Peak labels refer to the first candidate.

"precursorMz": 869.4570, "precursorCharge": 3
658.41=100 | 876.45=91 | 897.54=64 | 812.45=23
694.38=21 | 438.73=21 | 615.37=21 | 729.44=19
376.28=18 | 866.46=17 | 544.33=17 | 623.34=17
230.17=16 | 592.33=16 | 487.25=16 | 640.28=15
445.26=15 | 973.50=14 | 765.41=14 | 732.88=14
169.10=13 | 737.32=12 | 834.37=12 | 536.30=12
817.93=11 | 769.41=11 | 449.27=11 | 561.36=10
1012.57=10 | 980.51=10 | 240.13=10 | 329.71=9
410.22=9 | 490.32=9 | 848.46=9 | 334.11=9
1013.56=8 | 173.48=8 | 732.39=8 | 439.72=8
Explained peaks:
376.28	y1 +K(tmt)
490.32	y2 +N
561.36	y3 +A
658.41	y4 +P
329.71	y4++
729.44	y5 +A
897.54	y7 +PA
449.27	y7++
1012.57	y8 +D
445.26	b3 +(tmt)-GSA
544.33	b4 +V
615.37	b5 +A
876.45	b8 +M(ox)GG
973.50	b9 +P
812.45	b8-CH4SO
169.10	int PA
240.13	int PAA
640.28	int PPQAMD
230.17	tag ion
Candidates, best first:
- (tmt)-GSAVAM(ox)GGPPPPQAMDPAAPANK(tmt), confident, 99%
PTMs: a TMT 6/10/11-plex tag on the N-terminus, oxidation on M6 and a TMT 6/10/11-plex tag on K23
Intensity explained: 65%
Bonds covered: 12 of 22
Observed mass: 2605.349 Da

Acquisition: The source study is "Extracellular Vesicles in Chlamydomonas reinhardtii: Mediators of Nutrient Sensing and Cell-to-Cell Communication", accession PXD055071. The specimen is from Chlamydomonas reinhardtii. Conditions of this sample: material: extracellular vesicles from culture medium. The proteins underwent trypsin digestion. Instrument: Orbitrap Fusion (fragmentation by HCD).